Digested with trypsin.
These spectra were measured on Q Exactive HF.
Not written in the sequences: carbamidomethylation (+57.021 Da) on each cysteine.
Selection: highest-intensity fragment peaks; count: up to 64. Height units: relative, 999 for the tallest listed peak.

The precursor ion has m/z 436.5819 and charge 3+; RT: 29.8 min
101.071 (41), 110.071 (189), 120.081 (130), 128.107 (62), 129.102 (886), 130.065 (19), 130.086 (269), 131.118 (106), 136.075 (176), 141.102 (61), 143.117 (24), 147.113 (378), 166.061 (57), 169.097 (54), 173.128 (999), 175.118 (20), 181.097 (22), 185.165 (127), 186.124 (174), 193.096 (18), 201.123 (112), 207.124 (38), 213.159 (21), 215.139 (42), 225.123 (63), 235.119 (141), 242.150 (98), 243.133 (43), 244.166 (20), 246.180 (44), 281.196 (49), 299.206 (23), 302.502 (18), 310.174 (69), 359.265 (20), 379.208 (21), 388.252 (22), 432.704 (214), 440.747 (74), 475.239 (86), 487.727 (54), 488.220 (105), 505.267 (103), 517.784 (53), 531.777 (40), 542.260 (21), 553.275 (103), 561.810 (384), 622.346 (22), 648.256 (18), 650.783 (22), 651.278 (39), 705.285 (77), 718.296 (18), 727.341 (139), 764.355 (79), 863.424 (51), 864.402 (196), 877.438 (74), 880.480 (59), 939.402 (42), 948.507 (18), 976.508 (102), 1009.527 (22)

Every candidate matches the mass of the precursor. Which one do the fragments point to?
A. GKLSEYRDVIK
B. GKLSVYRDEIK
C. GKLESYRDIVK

C
Matched ions (b and y): 8 for A, 6 for B and 12 for C.

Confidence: very high, 99%
Annotated peaks:
- y1-18, 129.10
- y1-17, 130.09
- immonium Y, 136.08
- b3-18(2+), 141.10
- y1, 147.11
- b2-17, 169.10
- b2, 186.12
- y2, 246.18
- b3-18, 281.20
- b3, 299.21
- y3, 359.27
- y7(2+), 440.75
- b8(2+), 475.24
- y8(2+), 505.27
- b9(2+), 531.78
- y9(2+), 561.81
- y7, 880.48
- y8, 1009.53